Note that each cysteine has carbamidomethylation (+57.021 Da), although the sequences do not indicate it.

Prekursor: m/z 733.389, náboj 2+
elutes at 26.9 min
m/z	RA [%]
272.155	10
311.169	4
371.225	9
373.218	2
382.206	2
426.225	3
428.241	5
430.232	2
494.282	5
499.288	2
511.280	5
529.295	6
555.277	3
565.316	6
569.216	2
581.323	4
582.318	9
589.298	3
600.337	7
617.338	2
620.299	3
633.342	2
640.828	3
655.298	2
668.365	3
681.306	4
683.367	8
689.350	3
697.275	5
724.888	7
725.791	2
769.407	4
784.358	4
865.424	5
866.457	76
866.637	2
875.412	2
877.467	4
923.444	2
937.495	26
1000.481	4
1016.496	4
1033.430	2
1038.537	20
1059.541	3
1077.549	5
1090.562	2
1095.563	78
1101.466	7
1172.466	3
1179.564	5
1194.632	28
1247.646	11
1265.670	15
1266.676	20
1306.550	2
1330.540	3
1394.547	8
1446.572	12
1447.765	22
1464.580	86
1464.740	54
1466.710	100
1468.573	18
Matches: {"TVAVGTAPTSSSLFK": "high"}
PTMs: none; Formula: C65H108N16O22; Share of listed intensity explained: 44%; Backbone bonds with an ion: 10 of 14; Source protein: VHS domain-containing protein (PDIGIT_LOCUS5238, A0A9W4UDB1); Species: Periconia digitata; Order not fixed by the main ion series: T1-V2, L13-K15
Fragment ions:
1095.563	y11
866.457	y8
1194.632	y12
937.495	y9
1038.537	y10
1266.676	y13 isotope
1265.670	y13
1247.646	y13-H2O
582.318	b7-H2O
371.225	b4
724.888	prec-NH3++
600.337	b7
529.295	b6
1077.549	y11-H2O
511.280	b6-H2O
769.407	y7
581.323	y5
668.365	y6
589.298	y12-NH3++
1059.541	b12
633.342	y13++

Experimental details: In terms of species, the sample is from Periconia digitata. Sample conditions: strain: Y3 (CNCM I-4278); material: mycelium. Enzymatic digestion was performed using trypsin. Which instrument? timsTOF Pro.